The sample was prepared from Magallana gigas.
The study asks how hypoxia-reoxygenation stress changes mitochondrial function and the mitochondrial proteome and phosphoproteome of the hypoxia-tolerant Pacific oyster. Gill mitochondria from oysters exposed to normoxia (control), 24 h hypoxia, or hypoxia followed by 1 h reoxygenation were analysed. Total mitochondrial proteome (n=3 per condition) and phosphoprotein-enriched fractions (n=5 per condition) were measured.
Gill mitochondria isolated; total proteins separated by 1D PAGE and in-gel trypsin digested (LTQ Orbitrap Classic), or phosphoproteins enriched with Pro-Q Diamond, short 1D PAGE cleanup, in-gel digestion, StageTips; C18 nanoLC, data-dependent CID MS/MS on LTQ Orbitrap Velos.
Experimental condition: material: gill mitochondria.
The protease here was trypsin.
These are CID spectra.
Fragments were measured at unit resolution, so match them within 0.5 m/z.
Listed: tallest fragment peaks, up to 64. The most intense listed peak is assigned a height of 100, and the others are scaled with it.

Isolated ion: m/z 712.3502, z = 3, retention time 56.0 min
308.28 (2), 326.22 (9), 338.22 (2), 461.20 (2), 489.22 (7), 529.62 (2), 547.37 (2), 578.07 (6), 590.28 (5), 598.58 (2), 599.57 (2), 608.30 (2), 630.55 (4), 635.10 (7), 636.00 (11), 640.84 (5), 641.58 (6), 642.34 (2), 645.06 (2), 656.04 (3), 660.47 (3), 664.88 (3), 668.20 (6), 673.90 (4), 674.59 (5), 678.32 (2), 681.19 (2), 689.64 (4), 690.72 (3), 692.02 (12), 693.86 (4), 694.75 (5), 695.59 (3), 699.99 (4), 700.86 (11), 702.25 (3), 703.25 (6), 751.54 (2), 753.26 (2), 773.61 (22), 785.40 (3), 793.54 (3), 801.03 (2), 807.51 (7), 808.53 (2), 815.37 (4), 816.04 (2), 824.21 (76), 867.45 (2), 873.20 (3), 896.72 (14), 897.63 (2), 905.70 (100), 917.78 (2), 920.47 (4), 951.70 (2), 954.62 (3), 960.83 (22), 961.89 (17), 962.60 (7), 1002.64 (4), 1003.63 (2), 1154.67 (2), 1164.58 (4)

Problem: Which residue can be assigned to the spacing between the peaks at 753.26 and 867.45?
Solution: A difference of 114.19 is observed; it matches asparagine (N), residue mass 114.04.

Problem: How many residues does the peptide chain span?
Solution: The peptide is 18 residues long.

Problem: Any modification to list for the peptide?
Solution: No.

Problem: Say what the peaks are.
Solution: 547.37 [y5+]; 660.47 [y6+ +I]; 807.51 [y7+ +F]; 920.47 [y8+ +I]; 1154.67 [y10+ +PH]; 578.07 [y10++]; 635.10 [y11++ +N]; 692.02 [y12++ +N]; 773.61 [y13++ +Y]; 824.21 [y14++ +T]; 905.70 [y15++ +Y]; 326.22 [b3+ +DPI]; 489.22 [b4+ +Y]; 590.28 [b5+ +T]; 753.26 [b6+ +Y]; 867.45 [b7+ +N]; 608.30 [b10++ +NPH]; 664.88 [b11++ +I]; 896.72 [y15-H2O++]; 636.00 [y16-H2O+++ or y16-NH3+++]; 808.53 [y7+ 13C]

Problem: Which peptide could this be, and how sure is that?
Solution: DPIYTYNNPHIFISNNGR (99%)

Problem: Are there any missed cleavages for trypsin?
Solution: Zero missed sites.

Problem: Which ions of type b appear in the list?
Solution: b3, b4, b5, b6, b7, b10 and b11.

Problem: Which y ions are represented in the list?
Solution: y5, y6, y7, y8, y10, y11, y12, y13, y14 and y15.

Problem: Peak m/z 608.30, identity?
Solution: The identity of the m/z 608.30 peak is b10++: the first 10 residues (DPIYTYNNPH), charge 2+.